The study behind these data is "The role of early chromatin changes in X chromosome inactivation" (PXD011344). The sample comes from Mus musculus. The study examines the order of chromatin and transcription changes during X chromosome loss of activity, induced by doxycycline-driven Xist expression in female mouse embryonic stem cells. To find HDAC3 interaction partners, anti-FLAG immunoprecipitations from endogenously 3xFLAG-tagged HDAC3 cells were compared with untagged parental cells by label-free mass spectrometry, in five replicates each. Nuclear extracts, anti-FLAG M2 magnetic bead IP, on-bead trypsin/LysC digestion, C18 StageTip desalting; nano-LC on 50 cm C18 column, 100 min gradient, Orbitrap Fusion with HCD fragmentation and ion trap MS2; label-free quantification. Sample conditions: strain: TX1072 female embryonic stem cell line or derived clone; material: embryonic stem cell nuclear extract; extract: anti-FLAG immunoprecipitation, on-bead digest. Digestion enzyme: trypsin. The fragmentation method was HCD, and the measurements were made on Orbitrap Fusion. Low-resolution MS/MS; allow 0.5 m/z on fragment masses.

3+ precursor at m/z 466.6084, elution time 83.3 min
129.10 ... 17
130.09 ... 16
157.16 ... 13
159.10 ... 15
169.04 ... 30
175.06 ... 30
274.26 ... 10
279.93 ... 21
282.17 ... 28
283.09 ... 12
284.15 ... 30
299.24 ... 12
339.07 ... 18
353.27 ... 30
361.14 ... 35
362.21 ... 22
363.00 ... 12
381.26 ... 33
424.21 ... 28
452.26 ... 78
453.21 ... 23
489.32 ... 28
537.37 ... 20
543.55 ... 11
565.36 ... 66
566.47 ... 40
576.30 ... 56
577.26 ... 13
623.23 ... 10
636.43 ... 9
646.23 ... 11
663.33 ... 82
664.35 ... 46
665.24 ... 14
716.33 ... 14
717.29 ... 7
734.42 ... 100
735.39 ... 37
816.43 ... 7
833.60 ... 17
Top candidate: PALVALVASSQSVR 0.99
Elemental formula: C61H108N18O19
Calculated mass: 1396.8038 Da
Precursor error: -0.3 ppm
Matched intensity: 72%
Protein match: Splicing regulator ARVCF (Arvcf, P98203)
Residues: 805-818
Measured neutral mass: 1396.803 Da
Ion assignments: y1-18 at 157.16; b2 at 169.04; y1 at 175.06; y2 at 274.26; b3 at 282.17; a4 at 353.27; y3 at 361.14; b4 at 381.26; b5 at 452.26; b5 iso1 at 453.21; y4 at 489.32; a6 at 537.37; b6 at 565.36; y5 at 576.30; y5 iso1 at 577.26; y6 at 663.33; y6 iso1 at 664.35; y7-18 at 716.33; y7-18 iso1 at 717.29; y7 at 734.42; y7 iso1 at 735.39; y8-17 at 816.43